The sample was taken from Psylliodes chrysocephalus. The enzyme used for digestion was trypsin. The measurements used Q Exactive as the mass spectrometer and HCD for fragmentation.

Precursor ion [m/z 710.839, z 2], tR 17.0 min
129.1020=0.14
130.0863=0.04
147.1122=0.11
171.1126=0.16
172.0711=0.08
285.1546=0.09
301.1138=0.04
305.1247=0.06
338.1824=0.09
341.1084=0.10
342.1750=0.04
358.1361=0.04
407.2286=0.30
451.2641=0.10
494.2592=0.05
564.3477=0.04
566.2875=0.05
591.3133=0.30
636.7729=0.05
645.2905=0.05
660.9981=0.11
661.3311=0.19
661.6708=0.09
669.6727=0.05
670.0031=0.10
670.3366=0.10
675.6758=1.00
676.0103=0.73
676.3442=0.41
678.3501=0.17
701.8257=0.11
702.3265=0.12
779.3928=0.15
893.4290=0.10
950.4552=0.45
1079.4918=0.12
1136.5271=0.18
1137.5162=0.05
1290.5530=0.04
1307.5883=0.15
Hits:
1. IGNGEGNTSPSPYK [almost certain]
Intensity explained: 48% | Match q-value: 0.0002 | Source protein: Cytochrome b-c1 complex subunit 2, mitochondrial (PSYICH_LOCUS1411, A0A9P0G6Y1) | Protein positions: 234-247 | Organism: Psylliodes chrysocephalus | Observed mass: 1419.663 Da | Order not fixed by the main ion series: P12-Y13
Annotated peaks: y1+ +K (147.1122), y3+ +PY (407.2286), y4+ +S (494.2592), y5+ +P (591.3133), y6+ +S (678.3501), y7+ +T (779.3928), y8+ +N (893.4290), y9+ +G (950.4552), y10+ +E (1079.4918), y11+ +G (1136.5271), y13+ +GN (1307.5883), b2+ +IG (171.1126), b3+ +N (285.1546), b4+ +G (342.1750), y1-H2O+ (129.1020), y1-NH3+ (130.0863), y13-NH3+ (1290.5530), y13-H2O++ (645.2905), parent-H2O++ (701.8257), parent-NH3++ (702.3265), GN internal (172.0711), NGE internal (301.1138), GNGE internal (358.1361)